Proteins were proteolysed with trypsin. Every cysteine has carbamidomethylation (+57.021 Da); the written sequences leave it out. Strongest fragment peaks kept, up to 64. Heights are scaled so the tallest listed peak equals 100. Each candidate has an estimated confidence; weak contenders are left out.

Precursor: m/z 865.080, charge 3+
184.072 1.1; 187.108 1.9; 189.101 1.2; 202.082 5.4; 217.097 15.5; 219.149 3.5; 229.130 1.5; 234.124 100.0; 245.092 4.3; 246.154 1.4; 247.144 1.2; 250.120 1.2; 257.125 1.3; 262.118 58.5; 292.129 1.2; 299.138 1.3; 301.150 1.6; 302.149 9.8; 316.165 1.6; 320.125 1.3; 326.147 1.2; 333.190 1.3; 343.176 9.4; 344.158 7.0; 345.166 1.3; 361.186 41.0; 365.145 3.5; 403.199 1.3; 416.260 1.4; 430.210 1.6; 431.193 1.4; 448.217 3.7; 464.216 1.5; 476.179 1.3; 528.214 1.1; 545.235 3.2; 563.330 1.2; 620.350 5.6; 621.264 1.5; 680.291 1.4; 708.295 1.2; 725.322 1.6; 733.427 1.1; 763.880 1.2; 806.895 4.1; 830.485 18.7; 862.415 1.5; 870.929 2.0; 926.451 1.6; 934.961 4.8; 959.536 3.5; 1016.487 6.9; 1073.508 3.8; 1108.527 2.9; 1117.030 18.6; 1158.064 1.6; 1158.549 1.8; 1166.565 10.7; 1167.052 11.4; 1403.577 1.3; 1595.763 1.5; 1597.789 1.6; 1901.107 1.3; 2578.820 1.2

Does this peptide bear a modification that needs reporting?
Negative.

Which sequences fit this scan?
1) NFVSNYQQSSCYREPLGFGIAR (very strong)

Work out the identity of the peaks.
- internal SN-H2O, 184.072
- internal VS, 187.108
- internal SN, 202.082
- internal FV-CO, 219.149
- y(2)-NH3, 229.130
- a(2), 234.124
- b(2)-NH3, 245.092
- y(2), 246.154
- internal FV, 247.144
- internal QQ, 257.125
- b(2), 262.118
- internal YQ, 292.129
- internal VSN, 301.150
- a(3), 333.190
- b(3)-H2O, 343.176
- b(3)-NH3, 344.158
- b(3), 361.186
- internal SNY, 365.145
- y(4), 416.260
- b(4)-H2O, 430.210
- b(4)-NH3, 431.193
- b(4), 448.217
- internal VSNY, 464.216
- b(5)-NH3, 545.235
- y(5), 563.330
- y(6), 620.350
- b(6)-NH3, 708.295
- b(6), 725.322
- y(7), 733.427
- y(14)^2, 806.895
- y(8), 830.485
- y(15)-NH3^2, 862.415
- y(15)^2, 870.929
- y(16)-NH3^2, 926.451
- y(16)^2, 934.961
- y(9), 959.536
- y(17)^2, 1016.487
- y(18)^2, 1073.508
- y(19)-NH3^2, 1108.527
- y(19)^2, 1117.030
- y(20)^2, 1166.565
- y(14)-NH3, 1595.763

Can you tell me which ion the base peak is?
It is a(2) at m/z 234.124: the first 2 residues (NF), charge 1+, minus CO.

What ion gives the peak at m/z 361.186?
Assignment for m/z 361.186: b(3), i.e. the first 3 residues (NFV), charge 1+.

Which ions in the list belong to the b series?
b2, b3, b4 and b6.